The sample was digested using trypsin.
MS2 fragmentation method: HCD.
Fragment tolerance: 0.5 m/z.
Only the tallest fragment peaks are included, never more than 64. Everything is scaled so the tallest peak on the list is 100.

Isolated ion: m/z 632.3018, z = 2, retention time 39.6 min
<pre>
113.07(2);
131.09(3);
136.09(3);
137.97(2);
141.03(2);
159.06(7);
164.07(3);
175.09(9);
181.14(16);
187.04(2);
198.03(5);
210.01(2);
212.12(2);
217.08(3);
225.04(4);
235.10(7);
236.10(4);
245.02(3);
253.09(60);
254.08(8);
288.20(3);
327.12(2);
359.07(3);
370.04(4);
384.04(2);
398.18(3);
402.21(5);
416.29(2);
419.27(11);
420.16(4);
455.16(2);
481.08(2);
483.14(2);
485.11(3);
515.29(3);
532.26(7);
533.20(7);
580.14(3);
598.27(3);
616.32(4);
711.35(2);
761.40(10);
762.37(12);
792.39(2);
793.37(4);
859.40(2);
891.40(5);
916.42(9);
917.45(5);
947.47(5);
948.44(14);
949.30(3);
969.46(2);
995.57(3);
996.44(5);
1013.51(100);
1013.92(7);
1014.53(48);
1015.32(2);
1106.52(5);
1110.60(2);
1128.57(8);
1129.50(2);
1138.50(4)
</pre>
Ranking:
#1 GTGTGEGGDIPFR [0.90]
Formula: C53H82N16O20
Calculated monoisotopic mass: 1262.5891 Da
Order taken from the database: G1-T2, G3-T4, G5-E6, G7-I10, P11-F12
Annotated peaks: 175.09 is y(1), 419.27 is y(3), 761.40 is y(7), 947.47 is y(9), 159.06 is b(2), 402.21 is y(3)-NH3, 515.29 is y(4)-NH3, 141.03 is b(2)-H2O, 198.03 is b(3)-H2O, 485.11 is b(6)-H2O, 131.09 is a(2), 420.16 is y(3) isotope